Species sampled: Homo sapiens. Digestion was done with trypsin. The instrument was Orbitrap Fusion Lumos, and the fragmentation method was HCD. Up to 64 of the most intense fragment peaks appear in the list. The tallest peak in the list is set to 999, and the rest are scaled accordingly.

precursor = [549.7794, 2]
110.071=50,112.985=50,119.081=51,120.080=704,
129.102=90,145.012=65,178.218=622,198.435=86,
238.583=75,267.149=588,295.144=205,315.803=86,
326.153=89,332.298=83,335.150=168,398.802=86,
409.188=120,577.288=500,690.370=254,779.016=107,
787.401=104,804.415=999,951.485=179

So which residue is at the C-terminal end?
Residue: arginine (R).

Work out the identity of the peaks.
335.150	y2 +C(cam)R
577.288	y3 +K(gg)
690.370	y4 +I
804.415	y5 +N
951.485	y6 +F
295.144	b2 +FF
409.188	b3 +N
267.149	a2
120.080	immonium F

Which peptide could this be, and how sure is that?
1) FFNIK(gg)C(cam)R (very strong)

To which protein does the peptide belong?
C-1-tetrahydrofolate synthase, cytoplasmic (MTHFD1, P11586), residues 680 to 686; it is shared, with other genes numbering 1.

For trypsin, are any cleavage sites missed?
No missed sites.